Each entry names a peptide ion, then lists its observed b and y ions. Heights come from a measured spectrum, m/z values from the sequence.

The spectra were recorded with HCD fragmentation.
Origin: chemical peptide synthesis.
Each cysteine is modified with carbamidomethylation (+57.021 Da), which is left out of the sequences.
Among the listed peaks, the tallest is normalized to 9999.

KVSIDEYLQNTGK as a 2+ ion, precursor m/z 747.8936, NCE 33
147.113:1556 y1, 204.134:3334 y2, 228.171:2667 b2, 305.182:2889 y3
315.203:1333 b3, 419.225:4888 y4, 428.287:1111 b4, 543.314:1778 b5
547.283:3556 y5, 660.367:3111 y6, 672.356:667 b6, 823.431:2889 y7
835.420:1556 b7, 948.504:1111 b8, 952.473:3111 y8, 1067.500:5778 y9
1076.562:1111 b9, 1180.584:1778 y10, 1190.605:445 b10, 1267.616:9999 y11
1348.674:445 b12, 1366.685:2444 y12

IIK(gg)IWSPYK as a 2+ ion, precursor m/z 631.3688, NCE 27
147.113:1999 y1, 227.175:2400 b2, 310.176:400 y2, 407.229:1899 y3
469.313:2600 b3, 494.261:3300 y4, 518.285:5898 y7^2, 574.827:4099 y8^2
582.397:1100 b4, 680.340:3501 y5, 768.477:800 b5, 793.424:5600 y6
855.509:800 b6, 1035.562:9999 y7, 1115.625:1200 b8, 1148.646:700 y8

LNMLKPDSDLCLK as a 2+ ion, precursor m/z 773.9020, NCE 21
147.113:400 y1, 228.134:1300 b2, 260.197:400 y2, 359.175:3701 b3
420.228:400 y3, 472.259:3601 b4, 533.312:1700 y4, 538.276:800 y9^2
594.818:400 y10^2, 600.354:1200 b5, 644.307:200 b11^2, 660.339:2400 y11^2
717.360:800 y12^2, 735.371:800 y6, 812.433:500 b7, 947.450:9999 y8
1014.492:1400 b9, 1075.545:2199 y9, 1127.577:200 b10, 1188.629:600 y10
1287.607:300 b11, 1319.670:500 y11, 1400.691:500 b12

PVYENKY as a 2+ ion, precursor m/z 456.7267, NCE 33
182.081:4399 y1, 197.128:9999 b2, 310.176:5400 y2, 360.192:2700 b3
408.200:200 y6^2, 424.219:5000 y3, 489.234:2099 b4, 553.262:3000 y4
603.277:600 b5, 716.325:8197 y5, 731.372:400 b6, 815.393:3300 y6

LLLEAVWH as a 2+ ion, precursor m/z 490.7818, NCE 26
156.077:1300 y1, 227.175:5800 b2, 340.259:500 b3, 342.156:2800 y2
377.698:1100 y6^2, 434.240:300 y7^2, 441.224:700 y3, 469.302:200 b4
512.262:2500 y4, 641.304:3701 y5, 754.388:9999 y6, 867.472:1400 y7

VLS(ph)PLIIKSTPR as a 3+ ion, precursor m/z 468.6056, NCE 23
175.119:100 y1, 213.160:1800 b2, 272.172:100 y2, 294.677:200 y5^2
351.219:400 y6^2, 380.158:600 b3, 407.761:200 y7^2, 460.251:1100 y4
464.303:300 y8^2, 512.829:3601 y9^2, 588.346:500 y5, 590.295:200 b5
596.328:9999 y10^2, 652.871:3200 y11^2, 701.430:500 y6, 814.515:300 y7

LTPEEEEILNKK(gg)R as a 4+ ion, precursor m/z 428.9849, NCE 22
215.139:1600 b2, 295.859:200 y6^3, 330.201:300 y4^2, 386.743:1899 y5^2
441.234:600 b4, 443.285:2800 y6^2, 500.267:9999 y11^3, 507.806:3798 y7^2
533.949:700 y12^3, 570.277:700 b5, 572.328:1600 y8^2, 636.849:600 y9^2
659.395:300 y4, 699.320:300 b6, 701.370:400 y10^2, 772.479:200 y5
828.362:200 b7

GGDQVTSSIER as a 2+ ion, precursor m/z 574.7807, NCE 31
115.050:300 b2, 175.119:500 y1, 230.077:1500 b3, 304.162:400 y2
358.136:1400 b4, 417.246:300 y3, 457.204:600 b5, 504.278:900 y4
558.252:200 b6, 591.310:2600 y5, 692.357:9999 y6, 791.426:3601 y7
919.484:300 y8

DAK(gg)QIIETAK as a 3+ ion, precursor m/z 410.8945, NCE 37
147.113:9999 y1, 187.071:2400 b2, 215.108:1000 b3^2, 218.150:6498 y2
279.138:400 b4^2, 281.166:400 y5^2, 319.198:6601 y3, 429.209:5600 b3
448.240:7099 y4, 557.268:1500 b4, 561.324:6000 y5, 674.408:1100 y6

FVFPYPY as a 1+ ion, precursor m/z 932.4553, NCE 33
247.144:1600 b2, 279.134:9999 y2, 394.213:500 b3, 442.197:1000 y3
491.265:300 b4, 539.250:500 y4, 686.318:500 y5

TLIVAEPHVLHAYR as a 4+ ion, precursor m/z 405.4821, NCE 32
175.119:800 y1, 215.139:1999 b2, 273.643:300 y4^2, 328.223:200 b3
331.519:500 y8^3, 338.182:500 y2, 379.719:200 y6^2, 409.219:1200 y3
448.248:3798 y7^2, 496.775:9999 y8^2, 546.278:2400 y4, 561.296:200 y9^2
596.815:1999 y10^2, 646.349:1100 y11^2, 659.362:4599 y5, 758.431:3899 y6
759.433:1500 y13^2, 895.490:1100 y7, 992.542:1300 y8

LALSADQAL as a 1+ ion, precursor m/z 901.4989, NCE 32
132.102:1753 y1, 185.128:9999 b2, 203.139:619 y2, 298.213:5258 b3
331.198:1855 y3, 385.245:4123 b4, 446.225:825 y4, 456.282:2474 b5
517.262:619 y5, 571.309:4741 b6, 604.294:928 y6, 699.367:3401 b7
717.378:825 y7, 770.404:2885 b8, 788.415:309 y8

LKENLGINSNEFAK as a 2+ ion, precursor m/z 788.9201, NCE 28
147.113:1400 y1, 218.150:1700 y2, 242.186:3601 b2, 365.218:1700 y3
371.229:2400 b3, 485.272:1400 b4, 494.261:700 y4, 598.356:2600 b5
606.815:300 b11^2, 608.304:600 y5, 655.377:700 b6, 695.336:1500 y6
732.378:3899 y13^2, 768.461:1600 b7, 809.379:4399 y7, 882.504:200 b8
922.463:1400 y8, 969.536:200 b9, 979.484:9999 y9, 1083.579:200 b10
1092.568:2300 y10, 1206.611:3300 y11, 1212.622:700 b11, 1335.654:6000 y12
1359.690:700 b12, 1430.727:700 b13

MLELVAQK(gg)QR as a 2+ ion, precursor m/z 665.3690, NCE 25
175.119:600 y1, 245.132:2099 b2, 303.178:1200 y2, 374.174:4099 b3
422.243:300 y6^2, 478.785:500 y7^2, 487.258:3401 b4, 543.307:1700 y8^2
545.315:1800 y3, 586.327:1999 b5, 599.849:600 y9^2, 657.364:1500 b6
673.374:3401 y4, 744.411:9999 y5, 843.480:5800 y6, 956.564:2800 y7
1027.560:700 b8, 1085.606:2600 y8, 1155.619:500 b9, 1198.690:300 y9